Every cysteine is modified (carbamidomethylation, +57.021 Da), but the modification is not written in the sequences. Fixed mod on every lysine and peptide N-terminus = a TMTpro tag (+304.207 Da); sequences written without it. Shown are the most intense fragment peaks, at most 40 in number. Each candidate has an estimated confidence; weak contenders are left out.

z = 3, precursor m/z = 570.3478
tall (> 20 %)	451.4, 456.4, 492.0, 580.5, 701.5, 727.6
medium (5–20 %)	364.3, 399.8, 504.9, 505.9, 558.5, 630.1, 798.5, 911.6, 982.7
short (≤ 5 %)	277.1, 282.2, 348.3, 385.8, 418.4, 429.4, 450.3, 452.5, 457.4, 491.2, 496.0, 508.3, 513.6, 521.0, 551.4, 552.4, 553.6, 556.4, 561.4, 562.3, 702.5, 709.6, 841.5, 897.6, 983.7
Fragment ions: 364.3 is y_3 2+, 399.8 is y_4 2+ or b_4 2+, 418.4 is b_1, 451.4 is y_1, 452.5 is y_1 isotope, 456.4 is y_5 2+ or b_5 2+, 492.0 is b_6 2+, 504.9 is y_6 2+, 556.4 is b_7-H2O 2+, 580.5 is y_2, 630.1 is b_8 2+, 701.5 is b_3, 702.5 is b_3 isotope, 709.6 is y_3-H2O, 727.6 is y_3, 798.5 is y_4 or b_4, 982.7 is b_6, 983.7 is b_6 isotope
Candidates, best first:
- LPWPLAFEK | 0.99
Chemical formula: C72[13C]14H131N13[15N]4O18 | Theoretical neutral mass: 1708.0209 Da | Cleavages seen: 5 of 8 | Observed mass: 1708.022 Da | Residues whose order the peaks leave open: P2-W3, P4-A6

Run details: organism=Mus musculus. enzyme=trypsin. These are CID spectra acquired on Orbitrap Eclipse. The fragment scans are low resolution (about ±0.5 m/z).